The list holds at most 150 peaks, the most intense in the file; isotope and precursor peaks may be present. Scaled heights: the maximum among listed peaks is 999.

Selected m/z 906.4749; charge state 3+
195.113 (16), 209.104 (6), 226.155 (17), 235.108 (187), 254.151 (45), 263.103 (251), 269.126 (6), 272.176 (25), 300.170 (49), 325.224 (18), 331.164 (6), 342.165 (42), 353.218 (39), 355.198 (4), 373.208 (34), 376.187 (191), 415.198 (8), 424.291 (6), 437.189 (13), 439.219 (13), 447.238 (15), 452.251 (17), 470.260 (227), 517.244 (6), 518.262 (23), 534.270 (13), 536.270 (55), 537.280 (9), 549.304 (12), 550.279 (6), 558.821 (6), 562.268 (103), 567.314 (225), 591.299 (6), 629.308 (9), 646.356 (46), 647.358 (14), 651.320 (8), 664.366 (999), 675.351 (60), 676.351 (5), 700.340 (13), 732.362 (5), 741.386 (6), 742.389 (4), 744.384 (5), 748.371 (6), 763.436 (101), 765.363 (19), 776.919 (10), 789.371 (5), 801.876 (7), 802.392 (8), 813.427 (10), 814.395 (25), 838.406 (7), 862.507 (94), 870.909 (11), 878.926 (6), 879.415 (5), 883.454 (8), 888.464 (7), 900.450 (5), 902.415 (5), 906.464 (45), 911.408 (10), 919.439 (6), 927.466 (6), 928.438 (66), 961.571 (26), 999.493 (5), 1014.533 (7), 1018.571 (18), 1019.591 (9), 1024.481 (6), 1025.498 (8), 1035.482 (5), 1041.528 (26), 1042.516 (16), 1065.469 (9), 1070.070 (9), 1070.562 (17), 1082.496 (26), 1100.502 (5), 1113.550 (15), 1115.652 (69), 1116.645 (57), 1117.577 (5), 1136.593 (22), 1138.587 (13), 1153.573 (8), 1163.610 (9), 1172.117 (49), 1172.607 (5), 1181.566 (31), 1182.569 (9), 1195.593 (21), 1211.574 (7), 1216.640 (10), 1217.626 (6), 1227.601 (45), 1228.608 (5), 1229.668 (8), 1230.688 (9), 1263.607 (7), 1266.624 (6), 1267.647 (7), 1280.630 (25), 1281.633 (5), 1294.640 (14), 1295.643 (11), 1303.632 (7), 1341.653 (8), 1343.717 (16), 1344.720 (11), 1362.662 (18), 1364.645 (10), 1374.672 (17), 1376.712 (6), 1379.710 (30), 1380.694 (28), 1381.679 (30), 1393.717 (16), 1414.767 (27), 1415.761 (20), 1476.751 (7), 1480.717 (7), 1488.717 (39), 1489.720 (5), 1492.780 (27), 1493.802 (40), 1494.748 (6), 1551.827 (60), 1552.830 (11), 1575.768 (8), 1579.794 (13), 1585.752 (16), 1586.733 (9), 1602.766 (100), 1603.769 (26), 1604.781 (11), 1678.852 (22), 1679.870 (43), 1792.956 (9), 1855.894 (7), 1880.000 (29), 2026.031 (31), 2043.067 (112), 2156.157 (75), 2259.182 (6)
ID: DFLWLYNTLHANNPGVVVPPPPEK 0.99
Monoisotopic mass: 2716.4013 Da | Share of listed intensity explained: 71% | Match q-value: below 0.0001 | From protein: PX domain-containing protein (SMACR_04449, A0A8S8ZUJ2) | Species: Sordaria macrospora | Neutral mass: 2716.403 Da | Residues whose order the peaks leave open: D1-F2, N7-L9, P14-G15, P22-K24
Peak annotations: internal-PP (195.113), internal-HA (209.104), a2 (235.108), internal-PGV (254.151), b2 (263.103), internal-NPG (269.126), internal-LW-CO (272.176), internal-LW (300.170), internal-PGVV (353.218), y3-H2O (355.198), y3 (373.208), b3 (376.187), internal-HANN (437.189), internal-FLW (447.238), y4-H2O (452.251), y4 (470.260), internal-PPPPE (518.262), a4 (534.270), y5-H2O (549.304), b4 (562.268), y5 (567.314), y6-H2O (646.356), a5 (647.358), y6 (664.366), b5 (675.351), b5 isotope (676.351), y7 (763.436), b6 (838.406), y8 (862.507), b15^2+ (878.926), y9 (961.571), y20-NH3^2+ (1070.070), y11 (1115.652), b11 (1374.672), y14 (1414.767), y14 isotope (1415.761), b12 (1488.717), b12 isotope (1489.720), y15 (1551.827), y15 isotope (1552.830), b13-NH3 (1585.752), b13 (1602.766), b13 isotope (1603.769), b13 2nd isotope (1604.781), y18 (1880.000), y19-NH3 (2026.031), y19 (2043.067), y20 (2156.157)

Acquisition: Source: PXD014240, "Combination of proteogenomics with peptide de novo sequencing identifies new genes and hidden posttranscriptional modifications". The sample derives from Sordaria macrospora. Experimental condition: strain: R19027 (wild type); genotype: wild type; genome: PRJNA391581; material: mycelium; time: 7 days; medium: BMM liquid medium; method: trypsin digestion, pH 8. Protein digestion was performed with trypsin.